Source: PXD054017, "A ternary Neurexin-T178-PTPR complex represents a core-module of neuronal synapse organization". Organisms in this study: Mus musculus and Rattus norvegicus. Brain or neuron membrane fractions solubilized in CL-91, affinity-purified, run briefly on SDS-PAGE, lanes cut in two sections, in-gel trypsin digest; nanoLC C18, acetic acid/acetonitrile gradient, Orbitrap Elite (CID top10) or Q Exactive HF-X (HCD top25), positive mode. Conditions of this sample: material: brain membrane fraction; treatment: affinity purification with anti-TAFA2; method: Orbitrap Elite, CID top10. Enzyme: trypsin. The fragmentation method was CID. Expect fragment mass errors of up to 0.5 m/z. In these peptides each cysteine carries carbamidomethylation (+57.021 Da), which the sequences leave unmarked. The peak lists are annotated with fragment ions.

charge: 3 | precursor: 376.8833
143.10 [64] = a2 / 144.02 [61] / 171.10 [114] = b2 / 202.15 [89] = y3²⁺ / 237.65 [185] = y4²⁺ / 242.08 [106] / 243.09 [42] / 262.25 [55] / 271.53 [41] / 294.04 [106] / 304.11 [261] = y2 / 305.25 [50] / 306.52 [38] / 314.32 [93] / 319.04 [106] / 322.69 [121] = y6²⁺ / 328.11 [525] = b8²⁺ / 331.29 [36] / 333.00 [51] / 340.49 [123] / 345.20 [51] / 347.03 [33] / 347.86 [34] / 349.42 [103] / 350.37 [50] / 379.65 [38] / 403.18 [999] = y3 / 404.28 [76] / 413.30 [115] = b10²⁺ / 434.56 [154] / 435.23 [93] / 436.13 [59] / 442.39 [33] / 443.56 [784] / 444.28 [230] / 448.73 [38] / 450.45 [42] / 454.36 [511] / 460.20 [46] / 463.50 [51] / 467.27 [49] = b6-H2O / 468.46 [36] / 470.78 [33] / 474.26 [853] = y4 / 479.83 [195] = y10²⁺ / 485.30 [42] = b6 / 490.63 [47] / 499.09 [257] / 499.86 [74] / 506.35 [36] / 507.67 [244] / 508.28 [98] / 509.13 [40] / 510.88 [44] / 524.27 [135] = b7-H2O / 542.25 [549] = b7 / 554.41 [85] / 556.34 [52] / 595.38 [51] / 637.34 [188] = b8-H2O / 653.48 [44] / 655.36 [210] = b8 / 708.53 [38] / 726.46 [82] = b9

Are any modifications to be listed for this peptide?
No.

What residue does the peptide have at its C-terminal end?
R, arginine.

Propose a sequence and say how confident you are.
1. VATAAAGLAVER, very high

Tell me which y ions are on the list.
y2, y3, y4, y6 and y10.

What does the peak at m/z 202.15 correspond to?
The ion at m/z 202.15 is y3²⁺, corresponding to the last 3 residues (VER), charge 2+.

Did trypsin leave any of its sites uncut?
It has none.